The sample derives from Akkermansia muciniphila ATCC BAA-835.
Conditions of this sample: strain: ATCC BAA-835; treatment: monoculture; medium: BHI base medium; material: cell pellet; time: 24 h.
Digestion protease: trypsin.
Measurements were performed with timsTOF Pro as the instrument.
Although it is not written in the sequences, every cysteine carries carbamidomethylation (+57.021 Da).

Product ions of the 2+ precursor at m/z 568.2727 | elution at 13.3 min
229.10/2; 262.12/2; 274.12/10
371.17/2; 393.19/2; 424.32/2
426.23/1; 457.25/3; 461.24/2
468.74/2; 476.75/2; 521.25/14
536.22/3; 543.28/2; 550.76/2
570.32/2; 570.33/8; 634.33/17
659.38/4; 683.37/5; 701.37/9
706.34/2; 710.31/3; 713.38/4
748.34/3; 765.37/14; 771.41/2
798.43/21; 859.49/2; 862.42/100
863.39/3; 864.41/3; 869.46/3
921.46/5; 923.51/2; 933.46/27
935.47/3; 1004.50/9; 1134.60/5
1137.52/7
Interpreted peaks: 393.19 -> y3+ +M(+15.99)AR, 521.25 -> y4+ +Q, 634.33 -> y5+ +I, 765.37 -> y6+ +M, 862.42 -> y7+ +P, 933.46 -> y8+ +A, 1004.50 -> y9+ +A, 274.12 -> b3+ +MAA, 371.17 -> b4+ +P, 457.25 -> y4-CH4SO+, 570.33 -> y5-CH4SO+, 701.37 -> y6-CH4SO+, 748.34 -> y6-NH3+, 798.43 -> y7-CH4SO+, 869.46 -> y8-CH4SO+, 229.10 -> internal-PM
Proposed peptide: MAAPMIQM(+15.99)AR
Confidence in the match: firm
Theoretical neutral mass: 1134.5348 Da
Mass error: -3.5 ppm
Explained intensity: 78%
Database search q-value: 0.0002
From protein: Uncharacterized protein (Amuc_0513, B2UNY1)
Position in protein: 519-528
Organism: Akkermansia muciniphila
Observed mass: 1134.531 Da
Order not fixed by the main ion series: M8-R10